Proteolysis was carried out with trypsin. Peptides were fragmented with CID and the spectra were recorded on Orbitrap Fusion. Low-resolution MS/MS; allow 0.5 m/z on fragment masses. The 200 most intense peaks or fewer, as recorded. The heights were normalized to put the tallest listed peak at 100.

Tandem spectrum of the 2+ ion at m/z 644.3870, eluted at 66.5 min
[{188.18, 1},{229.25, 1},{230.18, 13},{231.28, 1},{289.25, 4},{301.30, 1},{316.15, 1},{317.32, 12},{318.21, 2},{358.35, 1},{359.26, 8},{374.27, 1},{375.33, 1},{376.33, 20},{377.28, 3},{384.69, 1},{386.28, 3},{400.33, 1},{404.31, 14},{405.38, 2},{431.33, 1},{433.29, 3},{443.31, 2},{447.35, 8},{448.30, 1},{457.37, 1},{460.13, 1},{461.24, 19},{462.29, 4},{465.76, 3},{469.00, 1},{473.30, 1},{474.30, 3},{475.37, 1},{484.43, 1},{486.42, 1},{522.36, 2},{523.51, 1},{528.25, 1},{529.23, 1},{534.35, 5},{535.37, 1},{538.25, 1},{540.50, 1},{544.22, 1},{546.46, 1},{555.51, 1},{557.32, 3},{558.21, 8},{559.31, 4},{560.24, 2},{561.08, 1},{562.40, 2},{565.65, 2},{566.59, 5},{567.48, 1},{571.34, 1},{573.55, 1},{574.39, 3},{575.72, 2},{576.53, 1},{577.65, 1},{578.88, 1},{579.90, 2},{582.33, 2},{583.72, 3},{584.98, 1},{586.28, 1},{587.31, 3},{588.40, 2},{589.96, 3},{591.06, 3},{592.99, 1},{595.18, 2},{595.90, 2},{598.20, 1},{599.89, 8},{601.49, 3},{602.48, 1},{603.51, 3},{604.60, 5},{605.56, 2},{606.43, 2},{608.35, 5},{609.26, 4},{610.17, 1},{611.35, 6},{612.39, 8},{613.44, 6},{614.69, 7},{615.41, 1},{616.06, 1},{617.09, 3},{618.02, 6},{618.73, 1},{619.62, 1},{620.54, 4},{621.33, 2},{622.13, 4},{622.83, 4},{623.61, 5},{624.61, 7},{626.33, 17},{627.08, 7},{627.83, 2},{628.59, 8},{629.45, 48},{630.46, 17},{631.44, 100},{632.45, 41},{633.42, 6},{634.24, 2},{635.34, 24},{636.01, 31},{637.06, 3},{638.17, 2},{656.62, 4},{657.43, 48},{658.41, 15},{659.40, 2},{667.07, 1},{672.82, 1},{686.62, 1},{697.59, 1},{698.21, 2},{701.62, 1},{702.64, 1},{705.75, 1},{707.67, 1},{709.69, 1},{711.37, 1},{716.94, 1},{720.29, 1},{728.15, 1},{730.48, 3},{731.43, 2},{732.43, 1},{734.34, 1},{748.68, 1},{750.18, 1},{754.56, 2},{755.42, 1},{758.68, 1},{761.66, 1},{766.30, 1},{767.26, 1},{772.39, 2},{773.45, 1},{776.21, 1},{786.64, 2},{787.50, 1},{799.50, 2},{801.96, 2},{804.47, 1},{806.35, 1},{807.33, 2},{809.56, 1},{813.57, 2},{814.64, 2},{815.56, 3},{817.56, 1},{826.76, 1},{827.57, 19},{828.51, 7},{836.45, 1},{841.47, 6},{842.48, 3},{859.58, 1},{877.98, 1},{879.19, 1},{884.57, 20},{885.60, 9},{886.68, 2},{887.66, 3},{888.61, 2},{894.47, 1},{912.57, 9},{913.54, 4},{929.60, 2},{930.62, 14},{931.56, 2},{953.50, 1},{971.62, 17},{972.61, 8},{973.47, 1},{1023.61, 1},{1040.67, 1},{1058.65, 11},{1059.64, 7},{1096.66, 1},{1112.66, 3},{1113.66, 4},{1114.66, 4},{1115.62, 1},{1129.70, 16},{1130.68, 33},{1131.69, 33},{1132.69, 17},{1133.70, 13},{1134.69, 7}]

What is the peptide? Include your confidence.
1. (tmt)-SSGPVPSAK(tmt)	99%

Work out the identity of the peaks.
| m/z | ion |
|---|---|
| 289.25 | a1 |
| 317.32 | b1 |
| 359.26 | y1-NH3 |
| 376.33 | y1 or a2 |
| 386.28 | b2-H2O |
| 404.31 | b2 |
| 405.38 | b2 M+1 |
| 433.29 | a3 |
| 447.35 | y2 |
| 448.30 | y2 M+1 |
| 461.24 | b3 |
| 462.29 | b3 M+1 |
| 534.35 | y3 |
| 535.37 | y3 M+1 |
| 558.21 | b4 |
| 629.45 | a5 |
| 631.44 | y4 |
| 632.45 | y4 M+1 |
| 635.34 | precursor-H2O++ |
| 657.43 | b5 |
| 658.41 | b5 M+1 |
| 730.48 | y5 |
| 827.57 | y6 |
| 828.51 | y6 M+1 |
| 841.47 | b7 |
| 842.48 | b7 M+1 |
| 884.57 | y7 |
| 885.60 | y7 M+1 |
| 912.57 | b8 |
| 913.54 | b8 M+1 |
| 971.62 | y8 |
| 972.61 | y8 M+1 |